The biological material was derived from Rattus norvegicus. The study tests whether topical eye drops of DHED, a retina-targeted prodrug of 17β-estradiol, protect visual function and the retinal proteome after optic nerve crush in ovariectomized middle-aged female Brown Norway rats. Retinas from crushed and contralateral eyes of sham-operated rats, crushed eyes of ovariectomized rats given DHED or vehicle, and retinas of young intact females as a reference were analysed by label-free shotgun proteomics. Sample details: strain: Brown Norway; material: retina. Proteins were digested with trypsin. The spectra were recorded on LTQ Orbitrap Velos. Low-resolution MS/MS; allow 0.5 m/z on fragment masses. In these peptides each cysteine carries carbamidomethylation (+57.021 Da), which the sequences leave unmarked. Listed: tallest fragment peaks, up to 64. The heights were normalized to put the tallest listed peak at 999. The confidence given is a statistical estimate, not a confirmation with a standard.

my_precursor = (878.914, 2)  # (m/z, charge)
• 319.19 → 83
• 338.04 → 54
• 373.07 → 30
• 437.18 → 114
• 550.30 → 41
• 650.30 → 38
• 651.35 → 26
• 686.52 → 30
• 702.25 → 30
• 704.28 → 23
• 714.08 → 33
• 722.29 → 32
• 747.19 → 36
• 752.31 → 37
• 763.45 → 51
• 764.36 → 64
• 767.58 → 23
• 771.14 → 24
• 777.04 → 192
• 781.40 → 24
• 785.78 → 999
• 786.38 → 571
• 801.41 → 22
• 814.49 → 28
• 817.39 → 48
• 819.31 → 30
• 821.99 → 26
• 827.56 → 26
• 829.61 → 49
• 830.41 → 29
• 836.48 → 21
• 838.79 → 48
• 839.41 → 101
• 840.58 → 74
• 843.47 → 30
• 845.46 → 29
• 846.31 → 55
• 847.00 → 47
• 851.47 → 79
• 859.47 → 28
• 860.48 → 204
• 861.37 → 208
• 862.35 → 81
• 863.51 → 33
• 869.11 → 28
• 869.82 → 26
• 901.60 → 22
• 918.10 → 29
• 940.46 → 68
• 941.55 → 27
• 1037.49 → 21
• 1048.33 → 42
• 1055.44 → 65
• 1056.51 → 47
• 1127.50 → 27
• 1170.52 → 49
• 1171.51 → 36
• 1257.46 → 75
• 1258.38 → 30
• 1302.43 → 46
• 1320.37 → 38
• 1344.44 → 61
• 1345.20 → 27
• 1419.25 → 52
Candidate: VSPESSDDTSTTIVYR, probability 99%
Molecular formula: C73H117N19O31
Calculated mass: 1755.8163 Da
Intensity explained: 46%
Cleavages seen: 11 of 15
Protein: Isoform 2 of Glutaminase kidney isoform, mitochondrial (Gls, P13264-2)
Organism: Rattus norvegicus
Observed mass: 1755.813 Da
Order taken from the database: V1-S2, P3-S5, Y15-R16
Peaks accounted for:
  785.78 y14++
  777.04 y14-H2O++
  437.18 y3
  839.41 y7
  1257.46 y11
  940.46 y8
  1055.44 y9
  338.04 y2
  1170.52 y10
  817.39 b8
  1056.51 y9 iso1
  1302.43 b13-H2O
  550.30 y4
  752.31 y6
  1171.51 y10 iso1
  1258.38 y11 iso1
  702.25 b7
  941.55 y8 iso1
  869.82 p-H2O++
  651.35 y5
  1037.49 y9-H2O